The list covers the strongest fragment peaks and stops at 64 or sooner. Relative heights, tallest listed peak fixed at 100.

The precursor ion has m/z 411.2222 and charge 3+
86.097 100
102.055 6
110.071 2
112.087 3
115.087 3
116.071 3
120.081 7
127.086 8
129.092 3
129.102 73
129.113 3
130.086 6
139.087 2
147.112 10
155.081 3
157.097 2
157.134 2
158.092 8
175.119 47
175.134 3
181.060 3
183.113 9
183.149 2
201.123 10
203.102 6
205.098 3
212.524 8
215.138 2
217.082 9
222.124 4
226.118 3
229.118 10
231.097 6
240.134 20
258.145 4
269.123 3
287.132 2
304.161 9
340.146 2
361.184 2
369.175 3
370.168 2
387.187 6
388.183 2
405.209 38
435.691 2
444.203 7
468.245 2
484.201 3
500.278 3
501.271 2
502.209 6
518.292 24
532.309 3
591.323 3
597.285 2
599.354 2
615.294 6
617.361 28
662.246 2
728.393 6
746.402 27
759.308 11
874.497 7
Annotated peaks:
175.119 → y1+
304.161 → y2+
405.209 → y3+
518.292 → y4+
617.361 → y5+
746.402 → y6+
874.497 → y7+
229.118 → b2+
615.294 → b5+
158.092 → y1-NH3+
287.132 → y2-NH3+
388.183 → y3-NH3+
500.278 → y4-H2O+
599.354 → y5-H2O+
728.393 → y6-H2O+
340.146 → b3-H2O+
468.245 → b4-H2O+
597.285 → b5-H2O+
201.123 → a2+
203.102 → internal TE-CO
215.138 → internal LT
231.097 → internal TE
240.134 → internal EK-H2O
258.145 → internal EK
369.175 → internal EKE-H2O
387.187 → internal EKE
502.209 → internal DEKE
86.097 → imm L/I
102.055 → imm E
112.087 → imm R-NH3
129.113 → imm R
Putative IDs:
  LDEKEVLTER [99%]
Error: -0.7 ppm | Explained intensity: 66% | Bond coverage: 8 of 9 | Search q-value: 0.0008 | Measured neutral mass: 1230.645 Da

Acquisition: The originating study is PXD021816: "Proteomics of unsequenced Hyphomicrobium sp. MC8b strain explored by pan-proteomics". Species: Hyphomicrobium sp. MC8b. Sample details: strain: MC8b; material: cells; medium: mineral minimal medium; time: exponential phase; genome: PRJEB40967. Digestion enzyme: trypsin. Instrument of acquisition: Q Exactive HF.